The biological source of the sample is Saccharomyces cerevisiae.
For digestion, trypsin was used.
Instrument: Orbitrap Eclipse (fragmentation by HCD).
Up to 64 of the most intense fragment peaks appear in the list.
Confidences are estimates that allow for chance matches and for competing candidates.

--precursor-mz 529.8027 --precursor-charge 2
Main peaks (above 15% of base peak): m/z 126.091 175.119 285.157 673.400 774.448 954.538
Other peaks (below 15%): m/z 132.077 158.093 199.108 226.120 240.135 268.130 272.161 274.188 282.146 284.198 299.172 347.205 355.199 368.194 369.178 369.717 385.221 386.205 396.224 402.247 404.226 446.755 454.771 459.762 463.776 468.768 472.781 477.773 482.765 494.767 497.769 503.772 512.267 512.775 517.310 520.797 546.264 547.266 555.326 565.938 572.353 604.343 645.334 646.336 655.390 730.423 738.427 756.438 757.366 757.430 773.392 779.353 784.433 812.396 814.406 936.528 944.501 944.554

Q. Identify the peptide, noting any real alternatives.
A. NK[+42.0106]TTK[+42.0106]QVR
Reliability: probable

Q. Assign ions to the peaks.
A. imm K(ac)-NH3 = 126.091, y1-NH3 = 158.093, y1 = 175.119, b2-NH3 = 268.130, int(K[+42.0106]T) = 272.161, y2 = 274.188, b2 = 285.157, int(K[+42.0106]Q) = 299.172, b3-H2O = 368.194, b3-NH3 = 369.178, y3-NH3 = 385.221, b3 = 386.205, y3 = 402.247, y7-H2O++ = 463.776, y7++ = 472.781, parent-H2O++ = 520.797, y4-NH3 = 555.326, y4 = 572.353, y5-H2O = 655.390, y5 = 673.400, y6-H2O = 756.438, y6 = 774.448, y7 = 944.554